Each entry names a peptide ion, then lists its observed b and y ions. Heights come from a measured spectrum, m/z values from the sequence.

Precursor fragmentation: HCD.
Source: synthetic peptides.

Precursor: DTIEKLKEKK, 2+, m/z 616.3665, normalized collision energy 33
peak 147.113 I=999 y1,
peak 217.082 I=460 b2,
peak 275.208 I=569 y2,
peak 404.250 I=350 y3,
peak 451.787 I=440 y7(2+),
peak 459.209 I=320 b4,
peak 508.329 I=480 y8(2+),
peak 532.345 I=340 y4,
peak 543.314 I=500 b9(2+),
peak 558.853 I=480 y9(2+),
peak 645.429 I=709 y5,
peak 700.388 I=549 b6,
peak 773.524 I=829 y6,
peak 902.567 I=999 y7,
peak 957.525 I=380 b8

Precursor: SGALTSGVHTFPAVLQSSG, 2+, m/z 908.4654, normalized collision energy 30
peak 145.061 I=170 b2,
peak 163.071 I=250 y2,
peak 216.098 I=739 b3,
peak 250.103 I=200 y3,
peak 329.182 I=380 b4,
peak 378.162 I=330 y4,
peak 430.230 I=150 b5,
peak 491.246 I=220 y5,
peak 517.262 I=60 b6,
peak 574.283 I=40 b7,
peak 578.293 I=120 b12(2+),
peak 590.314 I=90 y6,
peak 613.812 I=410 b13(2+),
peak 663.346 I=340 b14(2+),
peak 673.352 I=80 b8,
peak 758.404 I=200 y8,
peak 810.410 I=260 b9,
peak 827.433 I=60 b17(2+),
peak 911.458 I=360 b10,
peak 1058.526 I=749 b11,
peak 1226.616 I=689 b13,
peak 1325.685 I=999 b14,
peak 1438.769 I=500 b15

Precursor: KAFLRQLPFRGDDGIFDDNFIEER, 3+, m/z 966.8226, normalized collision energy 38
peak 175.119 I=999 y1,
peak 200.139 I=130 b2,
peak 304.162 I=500 y2,
peak 347.208 I=98 b3,
peak 433.204 I=87 y3,
peak 616.393 I=98 b5,
peak 715.407 I=250 b12(2+),
peak 744.452 I=76 b6,
peak 772.920 I=521 b13(2+),
peak 801.431 I=98 b14(2+),
peak 807.400 I=445 y6,
peak 857.536 I=119 b7,
peak 922.427 I=250 y7,
peak 989.021 I=163 b17(2+),
peak 1037.453 I=109 y8,
peak 1046.534 I=163 b18(2+),
peak 1184.522 I=141 y9,
peak 1354.627 I=119 y11

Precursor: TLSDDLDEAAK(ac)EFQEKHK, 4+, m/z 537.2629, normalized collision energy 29
peak 147.113 I=150 y1,
peak 215.139 I=340 b2,
peak 284.172 I=170 y2,
peak 302.171 I=30 b3,
peak 396.212 I=70 y9(3+),
peak 408.722 I=30 y6(2+),
peak 412.267 I=40 y3,
peak 417.198 I=70 b4,
peak 419.891 I=70 y10(3+),
peak 473.243 I=120 y7(2+),
peak 532.225 I=599 b5,
peak 541.309 I=70 y4,
peak 558.296 I=490 y8(2+),
peak 593.814 I=959 y9(2+),
peak 629.333 I=999 y10(2+),
peak 645.309 I=120 b6,
peak 669.368 I=30 y5,
peak 693.854 I=639 y11(2+),
peak 751.368 I=699 y12(2+),
peak 760.336 I=220 b7,
peak 807.910 I=110 y13(2+),
peak 816.436 I=140 y6,
peak 889.379 I=60 b8,
peak 922.937 I=30 y15(2+),
peak 945.479 I=210 y7,
peak 1115.584 I=30 y8

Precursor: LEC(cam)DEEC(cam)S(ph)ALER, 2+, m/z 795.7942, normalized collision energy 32
peak 175.119 I=839 y1,
peak 243.134 I=999 b2,
peak 304.162 I=509 y2,
peak 403.165 I=240 b3,
peak 417.246 I=390 y3,
peak 488.283 I=310 y4,
peak 518.192 I=290 b4,
peak 655.281 I=190 y5,
peak 674.731 I=250 y10(2+),
peak 815.312 I=190 y6,
peak 1073.397 I=340 y8,
peak 1188.424 I=240 y9,
peak 1348.454 I=250 y10

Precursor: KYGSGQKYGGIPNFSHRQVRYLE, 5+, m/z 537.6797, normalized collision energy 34
peak 148.060 I=140 y1,
peak 261.145 I=30 y2,
peak 292.166 I=100 b2,
peak 349.187 I=40 b3,
peak 367.537 I=20 y8(3+),
peak 375.201 I=20 b7(2+),
peak 396.548 I=30 y9(3+),
peak 424.208 I=20 y3,
peak 436.219 I=50 b4,
peak 445.570 I=60 y10(3+),
peak 456.732 I=40 b8(2+),
peak 482.272 I=70 y7(2+),
peak 485.243 I=50 b9(2+),
peak 493.241 I=50 b5,
peak 513.754 I=390 b10(2+),
peak 515.936 I=999 y12(3+),
peak 550.802 I=300 y8(2+),
peak 570.296 I=340 b11(2+),
peak 580.309 I=50 y4,
peak 594.318 I=659 y9(2+),
peak 618.822 I=10 b12(2+),
peak 621.299 I=180 b6,
peak 667.852 I=709 y10(2+),
peak 675.844 I=60 b13(2+),
peak 679.377 I=20 y5,
peak 724.873 I=859 y11(2+),
peak 749.394 I=80 b7,
peak 750.391 I=40 y19(3+),
peak 773.400 I=939 y12(2+),
peak 779.401 I=10 y20(3+),
peak 798.409 I=20 y21(3+),
peak 807.436 I=40 y6,
peak 858.452 I=20 y14(2+),
peak 886.963 I=50 y15(2+),
peak 968.495 I=30 y16(2+),
peak 1026.500 I=20 b10

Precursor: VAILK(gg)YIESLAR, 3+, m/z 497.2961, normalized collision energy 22
peak 171.113 I=380 b2,
peak 175.119 I=30 y1,
peak 223.640 I=10 y4(2+),
peak 246.156 I=100 y2,
peak 284.197 I=190 b3,
peak 288.161 I=30 y5(2+),
peak 320.213 I=20 b5(2+),
peak 344.703 I=90 y6(2+),
peak 359.240 I=100 y3,
peak 397.281 I=100 b4,
peak 401.745 I=20 b6(2+),
peak 426.235 I=60 y7(2+),
peak 446.272 I=430 y4,
peak 458.287 I=130 b7(2+),
peak 522.808 I=60 b8(2+),
peak 547.304 I=320 y8(2+),
peak 566.324 I=20 b9(2+),
peak 575.315 I=819 y5,
peak 603.846 I=639 y9(2+),
peak 639.419 I=90 b5,
peak 660.388 I=999 y10(2+),
peak 688.399 I=160 y6,
peak 695.906 I=450 y11(2+),
peak 802.482 I=240 b6,
peak 851.462 I=140 y7,
peak 915.566 I=80 b7,
peak 1093.600 I=40 y8

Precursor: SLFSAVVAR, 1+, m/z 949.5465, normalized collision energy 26
peak 175.119 I=949 y1,
peak 246.156 I=100 y2,
peak 345.224 I=60 y3,
peak 348.192 I=80 b3,
peak 435.224 I=80 b4,
peak 444.293 I=80 y4,
peak 506.261 I=480 b5,
peak 515.330 I=100 y5,
peak 602.362 I=100 y6,
peak 605.329 I=999 b6,
peak 704.398 I=539 b7,
peak 775.435 I=170 b8

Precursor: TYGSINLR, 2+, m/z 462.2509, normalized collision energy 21
peak 175.119 I=10 y1,
peak 265.118 I=250 b2,
peak 322.140 I=30 b3,
peak 402.246 I=40 y3,
peak 409.172 I=20 b4,
peak 411.727 I=70 y7(2+),
peak 515.330 I=40 y4,
peak 602.362 I=60 y5,
peak 659.383 I=999 y6,
peak 822.447 I=40 y7

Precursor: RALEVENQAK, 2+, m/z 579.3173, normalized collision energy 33
peak 147.113 I=559 y1,
peak 218.150 I=559 y2,
peak 285.174 I=40 b5(2+),
peak 341.230 I=110 b3,
peak 346.208 I=90 y3,
peak 349.695 I=90 b6(2+),
peak 406.717 I=170 b7(2+),
peak 460.251 I=160 y4,
peak 470.272 I=569 b4,
peak 470.746 I=120 b8(2+),
peak 506.265 I=50 b9(2+),
peak 569.341 I=669 b5,
peak 589.294 I=50 y5,
peak 688.362 I=70 y6,
peak 698.383 I=999 b6,
peak 812.426 I=779 b7,
peak 930.489 I=70 y8,
peak 940.485 I=490 b8,
peak 1001.526 I=80 y9,
peak 1011.522 I=470 b9

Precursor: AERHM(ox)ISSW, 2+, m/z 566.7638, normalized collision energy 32
peak 201.087 I=40 b2,
peak 205.097 I=999 y1,
peak 247.627 I=80 b4(2+),
peak 292.129 I=789 y2,
peak 321.145 I=919 b5(2+),
peak 357.188 I=210 b3,
peak 377.687 I=460 b6(2+),
peak 379.161 I=120 y3,
peak 421.203 I=569 b7(2+),
peak 464.719 I=260 b8(2+),
peak 466.724 I=30 y7(2+),
peak 492.245 I=20 y4,
peak 494.247 I=450 b4,
peak 531.245 I=20 y8(2+),
peak 639.281 I=10 y5,
peak 641.282 I=480 b5,
peak 754.366 I=320 b6,
peak 776.340 I=20 y6,
peak 841.398 I=260 b7,
peak 928.431 I=180 b8,
peak 932.441 I=30 y7

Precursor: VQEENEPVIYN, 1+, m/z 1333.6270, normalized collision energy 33
peak 133.061 I=100 y1,
peak 228.134 I=719 b2,
peak 296.124 I=490 y2,
peak 357.177 I=519 b3,
peak 409.208 I=270 y3,
peak 486.219 I=300 b4,
peak 508.277 I=50 y4,
peak 600.262 I=270 b5,
peak 605.329 I=999 y5,
peak 729.305 I=739 b6,
peak 826.358 I=150 b7,
peak 925.426 I=170 b8,
peak 1038.510 I=70 b9

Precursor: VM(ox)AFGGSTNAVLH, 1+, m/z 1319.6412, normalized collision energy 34
peak 156.077 I=999 y1,
peak 247.111 I=330 b2,
peak 269.161 I=829 y2,
peak 318.148 I=490 b3,
peak 368.229 I=270 y3,
peak 439.266 I=220 y4,
peak 465.217 I=140 b4,
peak 522.238 I=70 b5,
peak 553.309 I=250 y5,
peak 579.260 I=90 b6,
peak 654.357 I=170 y6,
peak 666.292 I=70 b7,
peak 741.389 I=100 y7,
peak 767.339 I=40 b8,
peak 798.410 I=120 y8,
peak 855.432 I=200 y9,
peak 881.382 I=60 b9,
peak 952.419 I=270 b10,
peak 1002.500 I=120 y10,
peak 1051.488 I=40 b11,
peak 1073.537 I=110 y11

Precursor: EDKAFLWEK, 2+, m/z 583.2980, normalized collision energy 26
peak 147.113 I=519 y1,
peak 245.077 I=80 b2,
peak 276.155 I=380 y2,
peak 373.172 I=80 b3,
peak 444.209 I=180 b4,
peak 461.263 I=729 y7(2+),
peak 462.235 I=480 y3,
peak 518.777 I=619 y8(2+),
peak 575.319 I=559 y4,
peak 591.277 I=100 b5,
peak 704.361 I=110 b6,
peak 722.387 I=869 y5,
peak 793.424 I=999 y6,
peak 890.441 I=120 b7,
peak 921.519 I=210 y7,
peak 1019.483 I=150 b8